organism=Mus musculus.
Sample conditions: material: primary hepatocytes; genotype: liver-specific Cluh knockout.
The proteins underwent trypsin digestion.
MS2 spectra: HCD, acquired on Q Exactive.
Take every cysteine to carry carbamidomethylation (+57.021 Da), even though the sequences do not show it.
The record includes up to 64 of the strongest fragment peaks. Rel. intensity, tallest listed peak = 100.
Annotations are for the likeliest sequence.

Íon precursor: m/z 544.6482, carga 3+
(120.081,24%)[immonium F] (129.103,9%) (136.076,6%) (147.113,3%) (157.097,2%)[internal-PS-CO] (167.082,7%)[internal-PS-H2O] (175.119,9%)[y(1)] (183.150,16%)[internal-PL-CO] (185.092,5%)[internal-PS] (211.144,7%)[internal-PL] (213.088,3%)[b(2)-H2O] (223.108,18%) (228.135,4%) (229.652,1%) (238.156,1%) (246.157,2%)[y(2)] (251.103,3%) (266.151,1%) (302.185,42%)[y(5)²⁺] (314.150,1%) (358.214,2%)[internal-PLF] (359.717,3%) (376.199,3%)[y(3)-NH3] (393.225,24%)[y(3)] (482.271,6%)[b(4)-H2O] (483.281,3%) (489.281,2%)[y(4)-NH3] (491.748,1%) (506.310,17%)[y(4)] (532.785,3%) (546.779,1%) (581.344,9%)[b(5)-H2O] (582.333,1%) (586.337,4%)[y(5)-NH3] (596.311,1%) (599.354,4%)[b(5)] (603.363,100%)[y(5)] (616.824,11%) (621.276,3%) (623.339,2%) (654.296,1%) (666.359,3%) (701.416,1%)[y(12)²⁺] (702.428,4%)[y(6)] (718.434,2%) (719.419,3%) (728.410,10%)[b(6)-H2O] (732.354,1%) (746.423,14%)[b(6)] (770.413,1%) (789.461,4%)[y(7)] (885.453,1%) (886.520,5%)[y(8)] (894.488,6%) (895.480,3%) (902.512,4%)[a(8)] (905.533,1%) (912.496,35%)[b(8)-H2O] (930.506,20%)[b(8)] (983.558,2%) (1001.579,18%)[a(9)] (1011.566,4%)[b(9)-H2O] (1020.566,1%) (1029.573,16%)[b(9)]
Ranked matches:
- ETLRVFPSVPLFAR (very high, 99%)
Modified residues: none
Error: +2.0 ppm
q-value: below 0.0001
Measured neutral mass: 1630.923 Da
Stretches of unproven order: E1-T2, L3-V5